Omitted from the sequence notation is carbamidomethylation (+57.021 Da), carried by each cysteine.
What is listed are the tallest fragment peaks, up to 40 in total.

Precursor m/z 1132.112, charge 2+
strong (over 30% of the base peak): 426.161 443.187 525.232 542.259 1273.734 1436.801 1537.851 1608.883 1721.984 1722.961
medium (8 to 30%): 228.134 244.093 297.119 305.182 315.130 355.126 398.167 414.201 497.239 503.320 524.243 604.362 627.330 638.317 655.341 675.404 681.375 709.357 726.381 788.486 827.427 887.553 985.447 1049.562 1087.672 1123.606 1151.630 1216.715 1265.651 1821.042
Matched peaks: 228.13 is internal GAV, 244.09 is internal ADG, 297.12 is b3-18, 305.18 is y3, 315.13 is b3, 355.13 is b4-17, 426.16 is b5-17, 443.19 is b5, 503.32 is y5, 524.24 is b6-18, 525.23 is b6-17, 542.26 is b6, 604.36 is y6, 638.32 is b7-17, 655.34 is b7, 675.40 is y7, 709.36 is b8-17, 726.38 is b8, 788.49 is y8, 827.43 is b9, 887.55 is y9, 1087.67 is y11, 1123.61 is precursor-17^2+, 1216.72 is y12, 1273.73 is y13, 1436.80 is y14, 1537.85 is y15, 1608.88 is y16, 1721.98 is y17, 1821.04 is y18
Leading candidate: QADGAVLATYGETVVLATVVSAK (99%)
PTMs: none; Chemical formula: C100H167N25O34; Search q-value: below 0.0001; Neutral mass: 2262.209 Da; Order not shown by the fragments: Q1-D3, G4-A5, T13-V14, S21-K23

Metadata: A ground-truth metaproteomics dataset built to benchmark statistical methods for differential protein abundance. Six microbes were grown in biological quadruplicate under one or two conditions (temperature, light, medium, or closely related strains) and their peptides were mixed at defined ratios into three background matrices (mouse feces, sterile corn root, gnotobiotic mouse feces), giving 13 mixes of different complexity in quadruplicate; pure cultures were also measured. The protease here was trypsin. Instrument = Orbitrap Exploris 480; fragmentation = HCD.